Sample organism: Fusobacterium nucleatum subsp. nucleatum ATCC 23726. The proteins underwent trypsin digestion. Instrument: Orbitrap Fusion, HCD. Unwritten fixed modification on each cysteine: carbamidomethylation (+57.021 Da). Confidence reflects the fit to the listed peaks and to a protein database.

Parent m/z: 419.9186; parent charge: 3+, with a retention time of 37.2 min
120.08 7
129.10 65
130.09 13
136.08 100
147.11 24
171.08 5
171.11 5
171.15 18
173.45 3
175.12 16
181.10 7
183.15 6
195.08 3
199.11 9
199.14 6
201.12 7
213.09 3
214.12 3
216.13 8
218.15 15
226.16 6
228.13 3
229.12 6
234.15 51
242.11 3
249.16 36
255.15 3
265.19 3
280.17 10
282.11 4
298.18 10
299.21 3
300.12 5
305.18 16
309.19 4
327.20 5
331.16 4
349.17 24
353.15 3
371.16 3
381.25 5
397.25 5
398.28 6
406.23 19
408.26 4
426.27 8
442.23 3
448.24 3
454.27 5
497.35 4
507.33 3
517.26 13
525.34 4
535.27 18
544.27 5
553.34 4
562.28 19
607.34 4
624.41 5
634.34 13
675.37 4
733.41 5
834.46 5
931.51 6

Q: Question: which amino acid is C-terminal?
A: Lysine, written K.

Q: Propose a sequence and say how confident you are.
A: VVKPTVVETSAK, 0.99

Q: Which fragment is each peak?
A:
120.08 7 unassigned
129.10 65 y1-H2O
130.09 13 y1-NH3
136.08 100 unassigned
147.11 24 y1
171.08 5 unassigned
171.11 5 unassigned
171.15 18 a2
173.45 3 unassigned
175.12 16 unassigned
181.10 7 unassigned
183.15 6 unassigned
195.08 3 unassigned
199.11 9 unassigned
199.14 6 b2
201.12 7 y2-NH3
213.09 3 unassigned
214.12 3 unassigned
216.13 8 unassigned
218.15 15 y2
226.16 6 unassigned
228.13 3 unassigned
229.12 6 unassigned
234.15 51 unassigned
242.11 3 unassigned
249.16 36 unassigned
255.15 3 unassigned
265.19 3 unassigned
280.17 10 int. PTV-H2O
282.11 4 unassigned
298.18 10 int. PTV
299.21 3 unassigned
300.12 5 unassigned
305.18 16 y3
309.19 4 int. KPT-H2O
327.20 5 int. KPT
331.16 4 unassigned
349.17 24 unassigned
353.15 3 unassigned
371.16 3 unassigned
381.25 5 unassigned
397.25 5 int. PTVV
398.28 6 unassigned
406.23 19 y4
408.26 4 unassigned
426.27 8 int. VKPT
442.23 3 unassigned
448.24 3 unassigned
454.27 5 unassigned
497.35 4 a5
507.33 3 b5-H2O
517.26 13 y5-H2O
525.34 4 b5
535.27 18 y5
544.27 5 unassigned
553.34 4 unassigned
562.28 19 unassigned
607.34 4 unassigned
624.41 5 b6
634.34 13 y6
675.37 4 unassigned
733.41 5 y7
834.46 5 y8
931.51 6 y9

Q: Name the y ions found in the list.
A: y1, y2, y3, y4, y5, y6, y7, y8 and y9.